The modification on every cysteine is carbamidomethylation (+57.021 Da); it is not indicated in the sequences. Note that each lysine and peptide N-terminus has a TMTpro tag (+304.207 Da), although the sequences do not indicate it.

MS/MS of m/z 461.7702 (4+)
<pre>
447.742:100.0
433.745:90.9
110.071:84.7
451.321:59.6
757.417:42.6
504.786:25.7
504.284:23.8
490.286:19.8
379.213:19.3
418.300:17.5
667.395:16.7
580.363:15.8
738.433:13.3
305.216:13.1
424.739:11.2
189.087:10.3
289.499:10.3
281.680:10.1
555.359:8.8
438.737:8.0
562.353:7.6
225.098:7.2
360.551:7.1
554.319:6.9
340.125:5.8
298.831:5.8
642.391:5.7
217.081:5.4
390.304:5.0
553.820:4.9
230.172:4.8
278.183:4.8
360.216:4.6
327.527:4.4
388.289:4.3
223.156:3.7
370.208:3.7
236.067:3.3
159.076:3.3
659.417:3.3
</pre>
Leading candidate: IHSDHLVASEK
Reliability: secure
Modified residues: only the fixed ones
Molecular formula: C69[13C]14H136N18[15N]4O24
Matched intensity: 75%
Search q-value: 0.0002
Taxon: Homo sapiens
Neutral mass: 1843.052 Da
Identified fragments: y1 451.321; y2 580.363; y3 667.395; y4 738.433; b1 418.300; b2 555.359; b2^2+ 278.183; b3 642.391; b4 757.417; b4^2+ 379.213; b5^2+ 447.742; b5^3+ 298.831; b6^2+ 504.284; b7^2+ 553.820; y2-H2O 562.353; y2-H2O^2+ 281.680; b4-H2O^2+ 370.208; b5-H2O^2+ 438.737; a1 390.304; AS internal 159.076; SE-CO internal 189.087; SE internal 217.081; HS internal 225.098; HSD internal 340.125; H immonium 110.071; intact tag 305.216; b6^2+ isotope 504.786

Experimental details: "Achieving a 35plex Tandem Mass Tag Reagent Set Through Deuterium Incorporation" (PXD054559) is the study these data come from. Origin (species): Homo sapiens. Sample details: material: cells. Digested with trypsin. Fragmented by HCD.